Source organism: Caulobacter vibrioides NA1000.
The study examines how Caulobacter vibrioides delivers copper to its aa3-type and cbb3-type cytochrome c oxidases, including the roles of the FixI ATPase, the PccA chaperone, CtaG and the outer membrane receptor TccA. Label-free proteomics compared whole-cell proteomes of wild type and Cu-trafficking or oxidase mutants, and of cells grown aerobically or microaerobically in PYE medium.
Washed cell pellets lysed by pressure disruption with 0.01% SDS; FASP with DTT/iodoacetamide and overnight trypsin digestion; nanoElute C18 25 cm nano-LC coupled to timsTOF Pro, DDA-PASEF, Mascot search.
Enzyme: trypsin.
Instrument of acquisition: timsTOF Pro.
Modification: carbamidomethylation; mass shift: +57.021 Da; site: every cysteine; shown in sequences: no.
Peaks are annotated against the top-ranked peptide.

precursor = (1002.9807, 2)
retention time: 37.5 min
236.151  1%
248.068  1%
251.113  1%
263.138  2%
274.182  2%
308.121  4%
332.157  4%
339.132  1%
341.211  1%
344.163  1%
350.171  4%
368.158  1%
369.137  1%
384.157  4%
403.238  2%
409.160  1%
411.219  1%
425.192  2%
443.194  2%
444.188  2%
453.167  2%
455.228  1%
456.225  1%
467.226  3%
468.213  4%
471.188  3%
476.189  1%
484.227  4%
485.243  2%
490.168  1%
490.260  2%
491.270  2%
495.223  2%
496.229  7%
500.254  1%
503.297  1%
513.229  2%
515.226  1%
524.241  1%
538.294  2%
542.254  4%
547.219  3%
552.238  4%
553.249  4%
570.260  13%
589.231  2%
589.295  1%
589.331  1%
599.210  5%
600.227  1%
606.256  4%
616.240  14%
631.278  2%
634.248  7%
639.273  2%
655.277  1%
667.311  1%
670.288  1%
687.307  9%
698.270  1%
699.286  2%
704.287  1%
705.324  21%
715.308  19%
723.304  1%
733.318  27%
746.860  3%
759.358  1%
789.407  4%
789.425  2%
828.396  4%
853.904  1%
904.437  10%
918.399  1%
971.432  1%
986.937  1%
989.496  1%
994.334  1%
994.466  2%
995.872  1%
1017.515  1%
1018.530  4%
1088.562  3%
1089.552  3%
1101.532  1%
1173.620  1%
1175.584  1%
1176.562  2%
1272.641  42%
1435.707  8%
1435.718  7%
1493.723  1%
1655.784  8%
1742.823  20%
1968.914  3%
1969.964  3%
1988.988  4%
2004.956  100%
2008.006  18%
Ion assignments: 274.182 y2 +VR, 490.260 y4 +SE, 589.331 y5 +V, 789.407 y7 +AE, 904.437 y8 +D, 1017.515 y9 +I, 1088.562 y10 +A, 1175.584 y11 +S, 1272.641 y12 +P, 1435.707 y13 +Y, 746.860 y14(2+) +G, 1655.784 y15 +Y, 828.396 y15(2+), 1742.823 y16 +S, 263.138 b2 +YV, 350.171 b3 +S, 513.229 b4 +Y, 570.260 b5 +G, 733.318 b6 +Y, 1101.532 b10, 500.254 y9-H2O(2+), 332.157 b3-H2O, 495.223 b4-H2O, 552.238 b5-H2O, 715.308 b6-H2O, 705.324 a6, 994.466 parent-NH3(2+), 2004.956 parent, 308.121 int SYG, 384.157 int YGY, 471.188 int SYGY
ID: YVSYGYPSAIDAEVSEVR
How sure: 99%
Modifications: none | Molecular formula: C90H133N21O31 | Mass error: -0.4 ppm | Neutral mass: 2003.947 Da | Residues the ladder does not order: Y1-V2, A12-E13, S15-E16, V17-R18